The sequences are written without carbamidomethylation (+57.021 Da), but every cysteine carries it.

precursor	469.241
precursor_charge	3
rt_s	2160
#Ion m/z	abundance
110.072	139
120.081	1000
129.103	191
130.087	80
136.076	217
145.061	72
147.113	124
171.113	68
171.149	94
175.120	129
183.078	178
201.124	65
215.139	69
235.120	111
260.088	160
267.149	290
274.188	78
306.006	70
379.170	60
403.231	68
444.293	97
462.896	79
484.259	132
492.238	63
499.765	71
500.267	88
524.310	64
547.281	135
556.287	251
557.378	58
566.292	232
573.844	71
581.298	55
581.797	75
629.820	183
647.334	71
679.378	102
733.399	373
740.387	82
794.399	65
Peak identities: 147.113 y1; 733.399 y6; 484.259 y8^2+; 556.287 y10^2+; 629.820 y11^2+; 129.103 y1-18; 130.087 y1-17; 547.281 y10-18^2+; 267.149 a2; 145.061 GS internal; 235.120 PH internal; 379.170 GSPH internal; 110.072 Imm-H; 120.081 Imm-F
Candidates:
- FFGSPHPEGFRK	high
Elemental formula: C67H92N18O16
Explained intensity: 56%
Measured neutral mass: 1404.701 Da

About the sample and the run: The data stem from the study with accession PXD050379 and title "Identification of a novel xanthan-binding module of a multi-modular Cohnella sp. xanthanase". The biological material was derived from Cohnella sp. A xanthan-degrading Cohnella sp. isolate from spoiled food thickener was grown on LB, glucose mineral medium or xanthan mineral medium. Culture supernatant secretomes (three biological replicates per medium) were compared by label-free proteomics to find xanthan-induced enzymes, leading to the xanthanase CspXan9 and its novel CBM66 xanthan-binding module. Sample conditions: strain: 56 VKM B-36720; genome: JAZDQE000000000; material: culture supernatant (secretome); extract: in-gel tryptic digest. The protease used was trypsin. Instrument: Q Exactive HF, HCD.